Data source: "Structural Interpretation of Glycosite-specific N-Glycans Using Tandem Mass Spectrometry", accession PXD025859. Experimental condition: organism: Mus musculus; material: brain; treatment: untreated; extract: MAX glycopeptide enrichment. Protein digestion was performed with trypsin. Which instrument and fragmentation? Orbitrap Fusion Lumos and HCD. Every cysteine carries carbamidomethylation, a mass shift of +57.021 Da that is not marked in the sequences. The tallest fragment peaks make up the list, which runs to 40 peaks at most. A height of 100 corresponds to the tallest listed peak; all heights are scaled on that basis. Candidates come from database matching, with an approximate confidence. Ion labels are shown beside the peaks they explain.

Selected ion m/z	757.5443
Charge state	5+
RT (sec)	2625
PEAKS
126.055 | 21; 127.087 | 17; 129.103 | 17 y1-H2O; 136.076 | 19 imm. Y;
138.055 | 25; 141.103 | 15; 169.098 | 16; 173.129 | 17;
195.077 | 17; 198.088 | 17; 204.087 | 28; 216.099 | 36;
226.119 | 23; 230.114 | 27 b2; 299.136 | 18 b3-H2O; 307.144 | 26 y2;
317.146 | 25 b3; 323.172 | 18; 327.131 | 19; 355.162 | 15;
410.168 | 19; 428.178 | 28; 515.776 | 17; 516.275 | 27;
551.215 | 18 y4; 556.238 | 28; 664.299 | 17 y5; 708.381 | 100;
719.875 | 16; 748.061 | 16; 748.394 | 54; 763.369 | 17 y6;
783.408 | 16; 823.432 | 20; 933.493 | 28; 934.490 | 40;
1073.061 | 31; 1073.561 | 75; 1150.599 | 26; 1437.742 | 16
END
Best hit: TQSIYDDKN(+0.98)HRESNSNQCVYAAHNSVVIDECK selected as M+1
How sure: 25%
Next best: TQSIYDDKNHRESNSNQ(+0.98)CVYAAHNSVVIDECK selected as M+1 5%